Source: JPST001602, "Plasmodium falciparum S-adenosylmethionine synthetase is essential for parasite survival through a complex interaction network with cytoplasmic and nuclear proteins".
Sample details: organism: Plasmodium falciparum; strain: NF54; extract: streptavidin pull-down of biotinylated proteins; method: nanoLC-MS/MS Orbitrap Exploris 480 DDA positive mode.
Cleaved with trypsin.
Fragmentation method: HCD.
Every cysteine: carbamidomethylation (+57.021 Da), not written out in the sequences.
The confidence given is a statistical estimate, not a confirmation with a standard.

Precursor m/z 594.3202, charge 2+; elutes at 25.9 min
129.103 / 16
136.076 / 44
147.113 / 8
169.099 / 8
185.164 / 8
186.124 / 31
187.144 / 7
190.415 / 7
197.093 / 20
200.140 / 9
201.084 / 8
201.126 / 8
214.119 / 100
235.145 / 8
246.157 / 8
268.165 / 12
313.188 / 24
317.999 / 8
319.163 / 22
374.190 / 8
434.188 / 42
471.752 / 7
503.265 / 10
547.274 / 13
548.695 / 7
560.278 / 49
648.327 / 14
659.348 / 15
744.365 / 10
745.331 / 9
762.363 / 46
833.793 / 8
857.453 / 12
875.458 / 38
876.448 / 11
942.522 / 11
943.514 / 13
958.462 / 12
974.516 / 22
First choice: VNVLNTLN[+0.9840]GDK
Certainty: 99%
PTMs: deamidation on N8
Error: +5.5 ppm
Matched intensity: 58%
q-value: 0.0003
Precursor neutral mass: 1186.626 Da
Residues the ladder does not order: V1-N2, G9-D10
Peak annotations:
129.103 / 16 (y1-H2O)
136.076 / 44 (?)
147.113 / 8 (y1)
169.099 / 8 (?)
185.164 / 8 (?)
186.124 / 31 (a2)
187.144 / 7 (?)
190.415 / 7 (?)
197.093 / 20 (b2-NH3)
200.140 / 9 (?)
201.084 / 8 (?)
201.126 / 8 (?)
214.119 / 100 (b2)
235.145 / 8 (?)
246.157 / 8 (?)
268.165 / 12 (?)
313.188 / 24 (b3)
317.999 / 8 (?)
319.163 / 22 (y3)
374.190 / 8 (?)
434.188 / 42 (y4)
471.752 / 7 (?)
503.265 / 10 (?)
547.274 / 13 (y5)
548.695 / 7 (?)
560.278 / 49 (?)
648.327 / 14 (y6)
659.348 / 15 (?)
744.365 / 10 (y7-H2O)
745.331 / 9 (y7-NH3)
762.363 / 46 (y7)
833.793 / 8 (?)
857.453 / 12 (?)
875.458 / 38 (y8)
876.448 / 11 (?)
942.522 / 11 (?)
943.514 / 13 (?)
958.462 / 12 (?)
974.516 / 22 (y9)